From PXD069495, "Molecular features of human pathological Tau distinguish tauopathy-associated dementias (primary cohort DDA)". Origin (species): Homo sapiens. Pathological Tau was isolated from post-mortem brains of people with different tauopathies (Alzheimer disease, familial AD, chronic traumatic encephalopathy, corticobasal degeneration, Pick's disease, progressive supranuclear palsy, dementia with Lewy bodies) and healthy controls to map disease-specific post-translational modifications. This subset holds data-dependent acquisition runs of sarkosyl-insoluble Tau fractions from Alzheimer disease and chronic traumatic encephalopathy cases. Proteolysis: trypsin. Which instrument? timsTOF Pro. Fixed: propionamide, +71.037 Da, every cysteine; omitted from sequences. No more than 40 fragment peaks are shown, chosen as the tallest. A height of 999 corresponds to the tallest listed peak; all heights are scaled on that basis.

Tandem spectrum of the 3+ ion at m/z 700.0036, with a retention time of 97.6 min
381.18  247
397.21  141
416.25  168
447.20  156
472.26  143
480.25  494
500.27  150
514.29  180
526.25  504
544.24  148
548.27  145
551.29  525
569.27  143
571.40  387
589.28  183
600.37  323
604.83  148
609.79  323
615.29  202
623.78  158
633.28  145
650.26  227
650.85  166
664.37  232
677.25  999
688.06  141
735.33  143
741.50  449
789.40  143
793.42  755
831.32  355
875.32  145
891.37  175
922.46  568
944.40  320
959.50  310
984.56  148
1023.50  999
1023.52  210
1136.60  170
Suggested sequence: SEMEEALTAITEELAVSM(ox)K
Confidence in the match: 99%
Not ruled out: none in contention
Modified residues: oxidation on M18; Molecular formula: C87H148N20O35S2; Error: +1.5 ppm; Share of listed intensity explained: 55%; Protein match: Neurofilament medium polypeptide (NEFM, P07197); Position in protein: 467-485; Species: Homo sapiens; Order not shown by the fragments: S1-A6, L7-T8, S17-K19
Annotation: y3 (381.18) | y7++ (397.21) | y4-CH4SO (416.25) | y4 (480.25) | y5 (551.29) | y6-CH4SO (600.37) | y6 (664.37) | b6 (677.25) | y7 (793.42) | b8 (891.37) | y8 (922.46) | b9-H2O (944.40) | y9-CH4SO (959.50) | y9 (1023.50) | y10 (1136.60)